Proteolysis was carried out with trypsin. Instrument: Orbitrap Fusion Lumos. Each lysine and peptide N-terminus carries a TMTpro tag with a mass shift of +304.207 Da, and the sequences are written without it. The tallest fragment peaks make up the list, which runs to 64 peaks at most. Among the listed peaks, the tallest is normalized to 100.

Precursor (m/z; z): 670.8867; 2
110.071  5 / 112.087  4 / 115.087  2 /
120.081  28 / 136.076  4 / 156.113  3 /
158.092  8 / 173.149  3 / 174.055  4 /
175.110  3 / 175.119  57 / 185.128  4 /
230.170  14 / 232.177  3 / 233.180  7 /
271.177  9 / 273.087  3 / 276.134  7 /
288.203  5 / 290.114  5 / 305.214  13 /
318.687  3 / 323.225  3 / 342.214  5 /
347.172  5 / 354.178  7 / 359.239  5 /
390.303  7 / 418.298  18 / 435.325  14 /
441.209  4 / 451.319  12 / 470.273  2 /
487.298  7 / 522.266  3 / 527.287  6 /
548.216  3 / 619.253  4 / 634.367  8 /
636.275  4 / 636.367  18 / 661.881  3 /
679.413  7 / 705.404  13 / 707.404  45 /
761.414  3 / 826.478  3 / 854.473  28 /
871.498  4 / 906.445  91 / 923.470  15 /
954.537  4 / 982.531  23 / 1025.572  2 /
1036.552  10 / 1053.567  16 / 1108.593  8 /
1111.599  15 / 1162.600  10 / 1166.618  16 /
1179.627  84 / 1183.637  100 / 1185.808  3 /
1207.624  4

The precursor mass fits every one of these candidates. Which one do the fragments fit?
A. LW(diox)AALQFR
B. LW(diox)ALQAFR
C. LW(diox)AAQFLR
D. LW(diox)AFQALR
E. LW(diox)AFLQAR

The answer is D, LW(diox)AFQALR. Matched ions (b and y): 7 for A, 7 for B, 9 for C, 13 for D and 9 for E.

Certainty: 0.90
Matched peaks: 112.087 (immonium R-17) | 120.081 (immonium F) | 158.092 (y1-17) | 175.119 (y1) | 185.128 (int(AL)) | 271.177 (y2-17) | 276.134 (int(FQ)) | 288.203 (y2) | 290.114 (int(W(diox)A)) | 305.214 (tag ion) | 342.214 (y3-17) | 347.172 (int(AFQ)) | 359.239 (y3) | 390.303 (a1) | 418.298 (b1) | 470.273 (y4-17) | 487.298 (y4) | 634.367 (y5) | 636.367 (b2) | 661.881 (precursor-18^2) | 679.413 (a3) | 705.404 (y6) | 707.404 (b3) | 826.478 (a4) | 854.473 (b4) | 906.445 (y7-17) | 923.470 (y7) | 954.537 (a5) | 982.531 (b5) | 1025.572 (a6) | 1053.567 (b6)